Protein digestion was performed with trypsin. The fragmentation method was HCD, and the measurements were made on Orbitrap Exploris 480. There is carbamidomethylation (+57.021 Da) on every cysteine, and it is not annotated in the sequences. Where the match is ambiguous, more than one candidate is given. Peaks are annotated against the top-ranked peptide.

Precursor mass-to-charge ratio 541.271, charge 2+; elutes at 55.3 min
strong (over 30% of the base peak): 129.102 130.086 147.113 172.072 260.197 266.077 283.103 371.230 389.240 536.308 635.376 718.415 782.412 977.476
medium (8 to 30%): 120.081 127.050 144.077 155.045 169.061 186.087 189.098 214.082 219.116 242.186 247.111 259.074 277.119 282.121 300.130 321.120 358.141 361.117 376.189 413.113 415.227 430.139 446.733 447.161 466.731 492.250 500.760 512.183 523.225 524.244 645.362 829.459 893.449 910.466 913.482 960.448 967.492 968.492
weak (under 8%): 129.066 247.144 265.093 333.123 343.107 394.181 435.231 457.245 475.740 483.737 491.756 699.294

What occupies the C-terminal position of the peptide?
K, that is, lysine.

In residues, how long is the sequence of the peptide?
9 residues.

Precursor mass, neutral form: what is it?
A neutral mass of 1080.527 Da follows from (m/z − 1.00728) × 2.

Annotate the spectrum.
[(120.081, "imm F"), (129.102, "y1-H2O"), (130.086, "y1-NH3"), (144.077, "a2"), (147.113, "y1"), (155.045, "b2-NH3"), (172.072, "b2"), (186.087, "GQ internal"), (219.116, "M[Oxidation]V-CO internal"), (242.186, "y2-H2O"), (247.111, "M[Oxidation]V internal"), (247.144, "VF internal"), (260.197, "y2"), (277.119, "FE internal"), (282.121, "b3-H2O"), (283.103, "b3-NH3"), (300.130, "b3"), (333.123, "GQM[Oxidation] internal"), (371.230, "y3-H2O"), (376.189, "VFE internal"), (389.240, "y3"), (394.181, "M[Oxidation]VF internal"), (430.139, "b4-NH3"), (446.733, "y7-H2O²⁺"), (447.161, "b4"), (475.740, "y8-NH3²⁺"), (523.225, "M[Oxidation]VFE internal"), (536.308, "y4"), (635.376, "y5"), (718.415, "y6-CH4SO"), (782.412, "y6"), (893.449, "y7-NH3"), (910.466, "y7"), (967.492, "y8"), (968.492, "y8 13C")]

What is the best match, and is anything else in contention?
- NGQM[Oxidation]VFEIK [0.99]

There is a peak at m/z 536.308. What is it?
Ion: y4. m/z: 536.308. Corresponds to the last 4 residues (FEIK), charge 1+.